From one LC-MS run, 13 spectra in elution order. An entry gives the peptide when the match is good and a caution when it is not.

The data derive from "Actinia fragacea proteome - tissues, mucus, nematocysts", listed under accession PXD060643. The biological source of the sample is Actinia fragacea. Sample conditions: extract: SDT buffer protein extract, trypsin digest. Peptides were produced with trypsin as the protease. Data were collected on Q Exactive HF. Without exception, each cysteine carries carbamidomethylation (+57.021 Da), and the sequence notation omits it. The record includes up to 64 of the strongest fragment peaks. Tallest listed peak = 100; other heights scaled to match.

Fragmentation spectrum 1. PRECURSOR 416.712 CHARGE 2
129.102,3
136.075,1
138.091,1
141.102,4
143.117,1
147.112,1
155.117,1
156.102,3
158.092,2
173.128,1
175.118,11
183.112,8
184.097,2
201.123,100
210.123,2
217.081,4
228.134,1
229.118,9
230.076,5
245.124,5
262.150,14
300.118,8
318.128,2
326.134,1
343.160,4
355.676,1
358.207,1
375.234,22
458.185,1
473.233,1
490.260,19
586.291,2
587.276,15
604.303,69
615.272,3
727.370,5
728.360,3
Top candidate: DLNDISR
Match probability: 0.99
Formula: C33H57N11O14
Explained intensity: 84%
Bonds covered: 5 of 6
Order not shown by the fragments: D1-L2
Marked peaks:
- 158.092: y1-NH3
- 175.118: y1
- 201.123: a2
- 228.134: int(LN)
- 229.118: b2
- 230.076: int(ND)
- 245.124: y2-NH3
- 262.150: y2
- 326.134: b3-NH3
- 343.160: b3
- 358.207: y3-NH3
- 375.234: y3
- 458.185: b4
- 473.233: y4-NH3
- 490.260: y4
- 586.291: y5-H2O
- 587.276: y5-NH3
- 604.303: y5

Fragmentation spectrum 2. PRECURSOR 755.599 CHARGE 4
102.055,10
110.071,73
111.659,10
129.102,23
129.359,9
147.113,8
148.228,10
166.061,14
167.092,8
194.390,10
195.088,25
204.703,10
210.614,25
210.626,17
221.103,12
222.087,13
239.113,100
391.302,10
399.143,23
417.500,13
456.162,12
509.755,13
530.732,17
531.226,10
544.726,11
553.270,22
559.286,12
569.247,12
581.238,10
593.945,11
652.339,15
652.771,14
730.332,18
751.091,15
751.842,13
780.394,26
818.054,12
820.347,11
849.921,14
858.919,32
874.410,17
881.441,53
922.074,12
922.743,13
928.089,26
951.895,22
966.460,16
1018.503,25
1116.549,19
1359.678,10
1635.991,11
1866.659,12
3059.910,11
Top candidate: THCGIHNMHTNPEMLEVHTQVYGTGR
Match probability: 0.99
Formula: C126H195N41O40S3
Explained intensity: 59%
Bonds covered: 15 of 25
Order not shown by the fragments: H6-N7, M8-H9, T10-N11, P12-M14, L15-E16, Y22-R26
Marked peaks:
- 102.055: imm. E
- 110.071: imm. H
- 221.103: b2-H2O
- 239.113: b2
- 399.143: b3
- 456.162: b4
- 509.755: y9(2+)
- 544.726: b9(2+)
- 553.270: y5
- 559.286: y10(2+)
- 569.247: b5
- 652.339: y6
- 730.332: y25(4+)
- 751.091: prec-H2O(4+)
- 780.394: y7
- 820.347: b7
- 849.921: y15-H2O(2+)
- 858.919: y15(2+)
- 874.410: y23(3+)
- 881.441: y8
- 951.895: b16(2+)
- 966.460: y17(2+)
- 1018.503: y9
- 1359.678: y12

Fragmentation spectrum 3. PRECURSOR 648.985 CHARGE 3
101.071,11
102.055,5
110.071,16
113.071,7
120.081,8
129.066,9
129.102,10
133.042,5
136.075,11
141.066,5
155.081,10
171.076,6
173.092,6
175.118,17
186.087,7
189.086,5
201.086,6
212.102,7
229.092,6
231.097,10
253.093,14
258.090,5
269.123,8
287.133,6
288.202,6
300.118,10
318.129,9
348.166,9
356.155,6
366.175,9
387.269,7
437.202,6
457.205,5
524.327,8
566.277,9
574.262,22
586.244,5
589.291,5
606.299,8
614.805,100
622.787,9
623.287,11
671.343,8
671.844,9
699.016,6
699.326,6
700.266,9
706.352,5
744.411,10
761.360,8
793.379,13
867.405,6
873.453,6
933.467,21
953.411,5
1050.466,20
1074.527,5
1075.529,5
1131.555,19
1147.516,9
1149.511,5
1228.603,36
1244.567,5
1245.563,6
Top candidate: GAGTSTEIPGGGSEGYHVLR
Match probability: 0.99
Formula: C82H129N25O30
Explained intensity: 61%
Bonds covered: 13 of 19
Order not shown by the fragments: G1-A2, S5-E7, G11-S13, G15-Y16
Marked peaks:
- 101.071: a2
- 102.055: imm. E
- 110.071: imm. H
- 129.066: b2
- 136.075: imm. Y
- 155.081: int(PG)
- 171.076: int(TS-H2O)
- 175.118: y1
- 186.087: b3
- 189.086: int(TS)
- 212.102: int(PGG)
- 231.097: int(TE)
- 269.123: b4-H2O
- 287.133: b4
- 288.202: y2
- 300.118: int(STE-H2O)
- 318.129: int(STE)
- 356.155: b5-H2O
- 387.269: y3
- 457.205: b6-H2O
- 524.327: y4
- 566.277: y11(2+)
- 586.244: b7-H2O
- 606.299: y18(3+)
- 614.805: y12(2+)
- 671.343: y13(2+)
- 671.844: y13(2+) isotope
- 699.326: b8-H2O
- 744.411: y6
- 873.453: y7
- 1074.527: y10
- 1075.529: y10 isotope
- 1131.555: y11
- 1228.603: y12

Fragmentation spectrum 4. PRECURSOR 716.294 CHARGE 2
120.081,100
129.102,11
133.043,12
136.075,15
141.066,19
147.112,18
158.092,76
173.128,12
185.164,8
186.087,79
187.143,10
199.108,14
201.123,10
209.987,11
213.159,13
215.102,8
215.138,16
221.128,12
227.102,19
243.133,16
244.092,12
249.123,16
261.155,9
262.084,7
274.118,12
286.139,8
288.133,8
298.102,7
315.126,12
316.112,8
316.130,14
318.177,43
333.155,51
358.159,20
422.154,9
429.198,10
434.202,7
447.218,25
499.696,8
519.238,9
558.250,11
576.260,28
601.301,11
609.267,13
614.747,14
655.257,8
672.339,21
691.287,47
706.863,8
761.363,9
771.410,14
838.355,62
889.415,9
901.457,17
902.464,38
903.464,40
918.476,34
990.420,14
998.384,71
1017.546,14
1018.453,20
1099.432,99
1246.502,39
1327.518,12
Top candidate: NAFTCFDEEGGGK
Match probability: 0.99
Formula: C60H86N16O23S
Explained intensity: 62%
Bonds covered: 10 of 12
Order not shown by the fragments: N1-A2
Marked peaks:
- 120.081: imm. F
- 129.102: y1-H2O
- 133.043: imm. C(cam)
- 147.112: y1
- 158.092: a2
- 186.087: b2
- 221.128: int(FT-CO)
- 244.092: int(EGG)
- 249.123: int(FT)
- 261.155: y3
- 262.084: int(TC)
- 298.102: int(EEG-H2O)
- 316.112: int(EEG)
- 316.130: b3-NH3
- 318.177: y4
- 333.155: b3
- 434.202: b4
- 447.218: y5
- 499.696: y9(2+)
- 558.250: y6-H2O
- 576.260: y6
- 614.747: y11-H2O(2+)
- 691.287: y7
- 838.355: y8
- 998.384: y9
- 1099.432: y10
- 1246.502: y11

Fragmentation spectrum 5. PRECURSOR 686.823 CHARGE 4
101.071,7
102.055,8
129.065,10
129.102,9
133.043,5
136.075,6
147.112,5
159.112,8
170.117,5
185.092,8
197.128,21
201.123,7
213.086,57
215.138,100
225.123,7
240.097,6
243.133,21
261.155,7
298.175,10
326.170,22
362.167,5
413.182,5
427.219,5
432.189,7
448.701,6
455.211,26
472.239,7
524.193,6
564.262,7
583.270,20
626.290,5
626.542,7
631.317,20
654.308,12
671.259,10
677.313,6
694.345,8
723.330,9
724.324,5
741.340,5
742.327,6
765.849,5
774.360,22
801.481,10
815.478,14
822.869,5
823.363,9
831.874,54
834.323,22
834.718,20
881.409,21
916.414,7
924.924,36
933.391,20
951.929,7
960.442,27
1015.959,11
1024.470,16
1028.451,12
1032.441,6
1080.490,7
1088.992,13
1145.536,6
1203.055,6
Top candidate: EIPDIEQASVDCNTRPCKPSWNK
Match probability: 0.99
Formula: C115H182N34O40S2
Explained intensity: 71%
Bonds covered: 14 of 22
Order not shown by the fragments: E1-I2, N13-K18, P19-W21
Marked peaks:
- 101.071: imm. Q
- 102.055: a1
- 129.102: y1-H2O
- 133.043: imm. C(cam)
- 147.112: y1
- 185.092: int(PS)
- 213.086: int(PD)
- 215.138: a2
- 225.123: b2-H2O
- 243.133: b2
- 261.155: y2
- 326.170: int(IPD)
- 427.219: a4
- 455.211: b4
- 583.270: int(PDIEQ)
- 626.290: y21(4+)
- 626.542: y21(4+) isotope
- 631.317: y5
- 654.308: int(PDIEQA)
- 694.345: y11(2+)
- 765.849: y12-NH3(2+)
- 774.360: y12(2+)
- 822.869: y13-H2O(2+)
- 823.363: y13-NH3(2+)
- 831.874: y13(2+)
- 834.718: y21(3+)
- 881.409: y14(2+)
- 916.414: y15-NH3(2+)
- 924.924: y15(2+)
- 951.929: y16-NH3(2+)
- 960.442: y16(2+)
- 1015.959: y17-NH3(2+)
- 1024.470: y17(2+)
- 1088.992: y18(2+)
- 1145.536: y19(2+)
- 1203.055: y20(2+)

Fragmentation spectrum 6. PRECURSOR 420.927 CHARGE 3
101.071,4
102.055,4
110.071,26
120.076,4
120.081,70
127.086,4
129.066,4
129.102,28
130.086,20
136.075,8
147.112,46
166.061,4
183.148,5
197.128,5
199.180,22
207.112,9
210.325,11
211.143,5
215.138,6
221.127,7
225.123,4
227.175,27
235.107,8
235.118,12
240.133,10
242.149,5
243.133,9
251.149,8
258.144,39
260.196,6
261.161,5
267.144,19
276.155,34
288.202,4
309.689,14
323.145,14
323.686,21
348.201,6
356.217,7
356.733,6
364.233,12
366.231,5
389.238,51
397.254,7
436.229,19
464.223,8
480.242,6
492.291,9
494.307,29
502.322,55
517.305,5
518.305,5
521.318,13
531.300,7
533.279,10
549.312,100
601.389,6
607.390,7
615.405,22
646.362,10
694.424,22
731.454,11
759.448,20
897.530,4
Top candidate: LLHGAGPLLLEK
Match probability: 0.99
Formula: C59H101N15O15
Explained intensity: 66%
Bonds covered: 9 of 11
Order not shown by the fragments: G4-A5
Marked peaks:
- 101.071: int(GA-CO)
- 102.055: imm. E
- 110.071: imm. H
- 129.066: int(GA)
- 129.102: y1-H2O
- 130.086: y1-NH3
- 147.112: y1
- 183.148: int(PL-CO)
- 199.180: a2
- 211.143: int(PL)
- 215.138: int(LE-CO)
- 225.123: int(LE-H2O)
- 227.175: b2
- 243.133: int(LE)
- 251.149: int(LH)
- 258.144: y2-H2O
- 276.155: y2
- 323.145: int(HGAG)
- 323.686: b7(2+)
- 356.217: int(LLE)
- 356.733: y6(2+)
- 364.233: b3
- 389.238: y3
- 492.291: b5
- 502.322: y4
- 521.318: a6
- 531.300: b6-H2O
- 549.312: b6
- 615.405: y5
- 646.362: b7
- 731.454: a8
- 759.448: b8
- 897.530: y9

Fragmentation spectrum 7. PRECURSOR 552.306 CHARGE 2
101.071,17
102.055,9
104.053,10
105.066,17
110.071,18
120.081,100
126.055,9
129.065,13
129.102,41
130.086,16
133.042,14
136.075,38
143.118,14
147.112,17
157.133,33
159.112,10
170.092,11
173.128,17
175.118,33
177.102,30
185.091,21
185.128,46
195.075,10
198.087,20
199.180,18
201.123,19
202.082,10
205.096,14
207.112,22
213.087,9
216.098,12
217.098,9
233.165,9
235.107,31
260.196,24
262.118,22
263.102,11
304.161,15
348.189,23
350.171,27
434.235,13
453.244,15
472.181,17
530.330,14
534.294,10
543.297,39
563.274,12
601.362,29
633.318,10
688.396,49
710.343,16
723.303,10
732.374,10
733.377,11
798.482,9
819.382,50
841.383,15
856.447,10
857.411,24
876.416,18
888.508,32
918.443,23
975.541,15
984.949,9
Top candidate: QSSLSALIER
Match probability: 0.99
Formula: C46H82N14O17
Explained intensity: 22%
Bonds covered: 7 of 9
Order not shown by the fragments: S3-L4
Marked peaks:
- 101.071: a1
- 102.055: imm. E
- 175.118: y1
- 198.087: b2-H2O
- 216.098: b2
- 304.161: y2
- 530.330: y4
- 543.297: prec-H2O(2+)
- 601.362: y5
- 688.396: y6
- 888.508: y8
- 975.541: y9

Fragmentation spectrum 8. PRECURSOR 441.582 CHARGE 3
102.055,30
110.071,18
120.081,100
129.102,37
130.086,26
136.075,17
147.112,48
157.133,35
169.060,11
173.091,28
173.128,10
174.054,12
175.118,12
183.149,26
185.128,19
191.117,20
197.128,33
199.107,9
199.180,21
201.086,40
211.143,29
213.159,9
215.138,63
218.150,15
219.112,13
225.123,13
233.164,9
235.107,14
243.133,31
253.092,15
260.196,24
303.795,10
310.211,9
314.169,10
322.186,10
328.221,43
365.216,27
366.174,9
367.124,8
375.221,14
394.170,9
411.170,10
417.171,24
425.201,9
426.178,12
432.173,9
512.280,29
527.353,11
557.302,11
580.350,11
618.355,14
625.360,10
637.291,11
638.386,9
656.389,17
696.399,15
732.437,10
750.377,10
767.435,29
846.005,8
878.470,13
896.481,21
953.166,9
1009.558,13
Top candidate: IAELEAAIHDLK
Match probability: 0.99
Formula: C59H99N15O19
Explained intensity: 33%
Bonds covered: 10 of 11
Order not shown by the fragments: I1-A2
Marked peaks:
- 102.055: imm. E
- 110.071: imm. H
- 129.102: y1-H2O
- 130.086: y1-NH3
- 147.112: y1
- 157.133: a2
- 185.128: b2
- 260.196: y2
- 314.169: b3
- 322.186: int(AIH)
- 366.174: int(IHD)
- 375.221: y3
- 512.280: y4
- 625.360: y5
- 696.399: y6
- 767.435: y7
- 878.470: y8-H2O
- 896.481: y8
- 1009.558: y9

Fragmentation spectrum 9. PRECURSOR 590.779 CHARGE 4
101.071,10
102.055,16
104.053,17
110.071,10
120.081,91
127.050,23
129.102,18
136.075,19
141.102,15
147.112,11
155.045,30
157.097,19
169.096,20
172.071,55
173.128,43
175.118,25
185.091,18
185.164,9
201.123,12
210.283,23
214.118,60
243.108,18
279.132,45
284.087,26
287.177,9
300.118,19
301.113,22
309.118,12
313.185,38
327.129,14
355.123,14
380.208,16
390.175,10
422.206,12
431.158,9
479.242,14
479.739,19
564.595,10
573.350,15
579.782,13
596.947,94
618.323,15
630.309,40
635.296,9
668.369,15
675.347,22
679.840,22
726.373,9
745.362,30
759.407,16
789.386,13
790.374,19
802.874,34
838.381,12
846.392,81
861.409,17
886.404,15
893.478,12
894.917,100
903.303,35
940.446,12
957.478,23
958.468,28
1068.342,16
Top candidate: GNEASLPSDMVTHFDADEIRR
Match probability: 0.99
Formula: C98H154N30O36S
Explained intensity: 59%
Bonds covered: 12 of 20
Order not shown by the fragments: G1-N2, A4-L6, H13-D15, A16-D17, E18-R20
Marked peaks:
- 102.055: imm. E
- 104.053: imm. M
- 110.071: imm. H
- 120.081: imm. F
- 155.045: b2-NH3
- 157.097: int(PS-CO)
- 172.071: b2
- 173.128: int(SL-CO)
- 175.118: y1
- 185.091: int(PS)
- 201.123: int(SL)
- 284.087: b3-NH3
- 287.177: y4(2+)
- 300.118: int(PSD)
- 301.113: b3
- 355.123: b4-NH3
- 380.208: y6(2+)
- 431.158: int(PSDM)
- 564.595: y14(3+)
- 573.350: y4
- 579.782: y9(2+)
- 596.947: y15(3+)
- 630.309: y10(2+)
- 679.840: y11(2+)
- 745.362: y12(2+)
- 759.407: y6
- 802.874: y13(2+)
- 846.392: y14(2+)
- 886.404: y15-NH3(2+)
- 894.917: y15(2+)

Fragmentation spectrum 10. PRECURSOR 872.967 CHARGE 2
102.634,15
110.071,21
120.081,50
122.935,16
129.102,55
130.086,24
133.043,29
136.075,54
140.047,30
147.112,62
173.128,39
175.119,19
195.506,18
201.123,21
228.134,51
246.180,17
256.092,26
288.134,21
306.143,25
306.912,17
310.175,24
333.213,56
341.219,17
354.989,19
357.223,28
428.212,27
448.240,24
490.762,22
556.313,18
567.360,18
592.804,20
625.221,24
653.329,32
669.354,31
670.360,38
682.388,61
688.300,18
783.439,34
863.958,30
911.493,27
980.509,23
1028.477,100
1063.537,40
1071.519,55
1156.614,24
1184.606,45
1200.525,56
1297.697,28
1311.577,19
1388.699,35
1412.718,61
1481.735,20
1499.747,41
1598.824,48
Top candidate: SIRPLDTQCIIDSVK
Match probability: 0.99
Formula: C74H129N21O25S
Explained intensity: 53%
Bonds covered: 12 of 14
Order not shown by the fragments: S1-I2, P4-L5
Marked peaks:
- 129.102: y1-H2O
- 130.086: y1-NH3
- 133.043: imm. C(cam)
- 147.112: y1
- 173.128: a2
- 201.123: b2
- 246.180: y2
- 333.213: y3
- 357.223: b3
- 448.240: y4
- 567.360: b5
- 592.804: b10(2+)
- 682.388: b6
- 783.439: b7
- 863.958: prec-H2O(2+)
- 911.493: b8
- 1063.537: y9
- 1071.519: b9
- 1156.614: a10
- 1184.606: b10
- 1297.697: b11
- 1388.699: y12
- 1412.718: b12
- 1481.735: b13-H2O
- 1499.747: b13
- 1598.824: b14

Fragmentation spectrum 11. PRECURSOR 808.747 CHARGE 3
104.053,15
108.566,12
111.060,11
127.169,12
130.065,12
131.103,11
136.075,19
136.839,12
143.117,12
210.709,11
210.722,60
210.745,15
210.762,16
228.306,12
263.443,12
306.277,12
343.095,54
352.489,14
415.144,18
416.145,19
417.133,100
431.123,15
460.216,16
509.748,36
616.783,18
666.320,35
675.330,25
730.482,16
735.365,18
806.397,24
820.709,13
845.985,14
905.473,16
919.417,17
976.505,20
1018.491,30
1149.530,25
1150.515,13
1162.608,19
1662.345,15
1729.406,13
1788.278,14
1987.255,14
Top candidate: VPGQHVVDADMISVAVATDMIQK
Match probability: 0.90
Formula: C104H174N28O34S2
Explained intensity: 30%
Bonds covered: 8 of 22
Order not shown by the fragments: V1-D10, T18-K23
Marked peaks:
- 104.053: imm. M
- 509.748: b10(2+)
- 666.320: b13-H2O(2+)
- 675.330: b13(2+)
- 735.365: y6
- 806.397: y7
- 905.473: y8
- 976.505: y9
- 1018.491: b10
- 1149.530: b11
- 1162.608: y11

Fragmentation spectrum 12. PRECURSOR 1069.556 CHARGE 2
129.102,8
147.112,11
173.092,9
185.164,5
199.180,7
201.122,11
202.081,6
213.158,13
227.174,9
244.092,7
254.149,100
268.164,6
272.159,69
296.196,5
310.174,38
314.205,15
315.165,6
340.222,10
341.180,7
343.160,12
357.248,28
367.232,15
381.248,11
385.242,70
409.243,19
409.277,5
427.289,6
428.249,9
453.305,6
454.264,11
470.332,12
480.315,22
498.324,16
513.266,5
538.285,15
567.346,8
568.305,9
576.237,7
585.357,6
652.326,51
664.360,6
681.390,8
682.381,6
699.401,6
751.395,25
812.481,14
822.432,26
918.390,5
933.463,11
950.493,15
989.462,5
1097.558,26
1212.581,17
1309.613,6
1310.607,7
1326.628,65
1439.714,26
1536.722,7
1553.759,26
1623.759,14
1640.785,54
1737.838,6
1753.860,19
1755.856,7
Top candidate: TTVLLGNINDFQAVNEVYK
Match probability: 0.70
Other possibilities: TTVLGLNINDFQAVNEVYK [0.30]
The order of two neighbouring residues is in doubt.
Marked peaks (best match):
- 129.102: y1-H2O
- 147.112: y1
- 296.196: int(TVL-H2O)
- 310.174: y2
- 314.205: int(TVL)
- 343.160: int(IND)
- 409.243: y3
- 427.289: int(TVLL)
- 538.285: y4
- 567.346: b6-H2O
- 585.357: b6
- 652.326: y5
- 681.390: b7-H2O
- 682.381: b7-NH3
- 699.401: b7
- 751.395: y6
- 812.481: b8
- 822.432: y7
- 933.463: y8-NH3
- 950.493: y8
- 1097.558: y9
- 1212.581: y10
- 1309.613: y11-NH3
- 1310.607: y11-NH3 isotope
- 1326.628: y11
- 1439.714: y12
- 1536.722: y13-NH3
- 1553.759: y13

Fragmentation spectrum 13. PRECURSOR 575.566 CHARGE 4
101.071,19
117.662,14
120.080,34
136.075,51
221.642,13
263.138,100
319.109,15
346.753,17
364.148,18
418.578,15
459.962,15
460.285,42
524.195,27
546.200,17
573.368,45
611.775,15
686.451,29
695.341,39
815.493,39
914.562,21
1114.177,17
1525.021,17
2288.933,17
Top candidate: TGHLSQAVYTQQAVEILTALR
Match probability: 0.90
Formula: C101H167N29O32
Explained intensity: 63%
Bonds covered: 6 of 20
Order not shown by the fragments: T1-A7, V8-A13, T18-R21
Marked peaks:
- 101.071: imm. Q
- 136.075: imm. Y
- 221.642: y4-H2O(2+)
- 263.138: int(VY)
- 460.285: y4
- 573.368: y5
- 686.451: y6
- 695.341: b7
- 815.493: y7
- 914.562: y8